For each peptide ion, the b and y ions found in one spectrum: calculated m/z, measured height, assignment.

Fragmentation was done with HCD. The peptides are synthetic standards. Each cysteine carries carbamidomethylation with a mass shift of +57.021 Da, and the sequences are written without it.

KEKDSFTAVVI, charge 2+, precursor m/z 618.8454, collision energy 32
132.102, 15% [y1]
231.170, 52% [y2]
386.240, 3% [b3]
418.711, 5% [b7(2+)]
454.230, 36% [b8(2+)]
490.277, 17% [y9(2+)]
501.267, 5% [b4]
503.764, 41% [b9(2+)]
553.298, 4% [b10(2+)]
588.299, 5% [b5]
735.367, 11% [b6]
836.415, 12% [b7]
907.452, 61% [b8]
979.546, 3% [y9]
1006.520, 100% [b9]
1105.589, 12% [b10]

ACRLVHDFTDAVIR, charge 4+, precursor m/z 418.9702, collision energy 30
175.119, 55% [y1]
194.139, 4% [y3(2+)]
288.203, 100% [y2]
300.668, 3% [b5(2+)]
369.197, 16% [b6(2+)]
387.271, 45% [y3]
426.711, 50% [b7(2+)]
458.309, 27% [y4]
500.245, 26% [b8(2+)]
500.254, 26% [b13(3+)]
501.260, 5% [b4]
550.769, 5% [b9(2+)]
573.336, 10% [y5]
600.329, 14% [b5]
608.282, 61% [b10(2+)]
643.801, 9% [b11(2+)]
737.388, 15% [b6]
852.414, 4% [b7]

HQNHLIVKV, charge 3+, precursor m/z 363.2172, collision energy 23
118.086, 67% [y1]
246.181, 63% [y2]
259.117, 78% [b4(2+)]
266.125, 12% [b2]
286.213, 9% [y5(2+)]
315.659, 93% [b5(2+)]
345.250, 26% [y3]
354.742, 4% [y6(2+)]
372.201, 73% [b6(2+)]
380.168, 19% [b3]
411.763, 6% [y7(2+)]
421.735, 33% [b7(2+)]
458.334, 60% [y4]
475.793, 13% [y8(2+)]
485.783, 10% [b8(2+)]
517.227, 100% [b4]
571.418, 25% [y5]
630.311, 34% [b5]
743.395, 32% [b6]
842.463, 27% [b7]

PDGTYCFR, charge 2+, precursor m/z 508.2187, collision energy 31
175.119, 14% [y1]
213.087, 37% [b2]
270.108, 14% [b3]
322.187, 5% [y2]
371.156, 5% [b4]
482.218, 17% [y3]
645.281, 31% [y4]
746.329, 10% [y5]
803.350, 79% [y6]
918.377, 100% [y7]

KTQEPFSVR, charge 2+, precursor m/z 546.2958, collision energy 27
175.119, 10% [y1]
230.150, 10% [b2]
274.187, 2% [y2]
303.174, 3% [y5(2+)]
358.208, 4% [b3]
361.219, 3% [y3]
431.725, 4% [y7(2+)]
482.248, 4% [y8(2+)]
487.251, 13% [b4]
508.288, 2% [y4]
605.341, 79% [y5]
731.372, 2% [b6]
734.383, 33% [y6]
818.404, 2% [b7]
862.442, 69% [y7]
917.473, 4% [b8]
963.489, 100% [y8]

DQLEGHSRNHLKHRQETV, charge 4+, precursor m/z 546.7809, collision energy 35
110.071, 3% [imm. H]
118.086, 4% [y1]
219.134, 2% [y2]
244.093, 34% [b2]
357.177, 2% [b3]
385.201, 5% [y6(2+)]
449.249, 4% [y7(2+)]
502.275, 2% [y12(3+)]
505.791, 6% [y8(2+)]
547.961, 4% [y13(3+)]
566.968, 28% [y14(3+)]
574.320, 6% [y9(2+)]
609.982, 52% [y15(3+)]
632.336, 6% [y5]
647.677, 100% [y16(3+)]
752.908, 4% [y12(2+)]
769.395, 15% [y6]
849.948, 5% [y14(2+)]
897.490, 11% [y7]
914.470, 2% [y15(2+)]
1147.633, 2% [y9]